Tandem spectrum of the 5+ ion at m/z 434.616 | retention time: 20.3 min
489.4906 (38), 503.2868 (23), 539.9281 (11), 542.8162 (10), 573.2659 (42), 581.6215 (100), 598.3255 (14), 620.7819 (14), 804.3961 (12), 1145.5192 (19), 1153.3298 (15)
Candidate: TIPDPEDKKPEDWDERAK
P(correct): 0.60
Close rivals: none found
Precursor neutral mass: 2168.044 Da
Ions assigned: y4 = 503.2868, y9²⁺ = 573.2659, y14³⁺ = 581.6215, y6 = 804.3961, y9 = 1145.5192

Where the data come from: Biological source: Arabidopsis thaliana. The sample: material: rosette leaf, StrepTactin affinity eluate. Proteolysis was carried out with trypsin. Measurements were performed with Q Exactive as the instrument.